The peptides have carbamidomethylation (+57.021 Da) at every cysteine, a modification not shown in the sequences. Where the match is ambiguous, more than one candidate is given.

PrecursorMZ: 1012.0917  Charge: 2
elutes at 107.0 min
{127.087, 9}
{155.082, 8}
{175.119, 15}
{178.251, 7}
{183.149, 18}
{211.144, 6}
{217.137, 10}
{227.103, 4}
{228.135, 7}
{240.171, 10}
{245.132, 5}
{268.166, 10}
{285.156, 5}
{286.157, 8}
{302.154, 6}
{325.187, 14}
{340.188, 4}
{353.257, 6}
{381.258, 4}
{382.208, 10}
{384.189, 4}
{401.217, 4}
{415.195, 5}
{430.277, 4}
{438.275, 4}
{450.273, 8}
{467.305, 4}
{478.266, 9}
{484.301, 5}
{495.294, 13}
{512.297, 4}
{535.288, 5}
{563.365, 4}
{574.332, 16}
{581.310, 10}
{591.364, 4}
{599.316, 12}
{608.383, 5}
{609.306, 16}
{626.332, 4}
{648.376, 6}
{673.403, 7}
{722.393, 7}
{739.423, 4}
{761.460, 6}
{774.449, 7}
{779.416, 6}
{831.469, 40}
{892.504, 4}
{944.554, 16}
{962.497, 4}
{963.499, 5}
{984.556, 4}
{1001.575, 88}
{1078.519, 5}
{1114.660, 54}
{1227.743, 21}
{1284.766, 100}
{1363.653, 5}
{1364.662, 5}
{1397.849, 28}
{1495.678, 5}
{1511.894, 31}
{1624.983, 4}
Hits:
  MLGPINLGLLGLGTVGSGVVR | secure
Mods: none
Error: +1.4 ppm
Intensity explained: 78%
Cleavages seen: 16 of 20
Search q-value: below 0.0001
Measured neutral mass: 2022.169 Da
Residues whose order the peaks leave open: M1-L2, G16-S17, G18-V20
Ion assignments: 127.087 (int(GP-CO)), 155.082 (int(GP)), 175.119 (y1), 183.149 (int(PI-CO)), 211.144 (int(PI)), 217.137 (a2), 228.135 (int(IN)), 245.132 (b2), 268.166 (int(LGP)), 285.156 (int(NLG)), 302.154 (b3), 325.187 (int(PIN)), 382.208 (int(GPIN)), 430.277 (y4), 438.275 (int(PINL)), 495.294 (int(PINLG)), 574.332 (y6), 609.306 (b6-NH3), 626.332 (b6), 673.403 (y7), 722.393 (b7-NH3), 739.423 (b7), 774.449 (y8), 779.416 (b8-NH3), 831.469 (y9), 892.504 (b9-NH3), 944.554 (y10), 984.556 (y11-NH3), 1001.575 (y11), 1114.660 (y12), 1227.743 (y13), 1284.766 (y14), 1397.849 (y15), 1511.894 (y16), 1624.983 (y17)
Apparently also in the isolation window: VWELMDAVDSYIPTPER, 2+, precursor 1010.99. Ions: 286.157 (b2), 401.217 (y3), 415.195 (b3), 599.316 (y5), 962.497 (y8)

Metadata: The biological source of the sample is Moorella thermoacetica ATCC 39073. Recorded for this sample: strain: ATCC 39073. Proteins were subjected to digestion with trypsin. Instrument used: Orbitrap Fusion Lumos. Fragmentation used: HCD.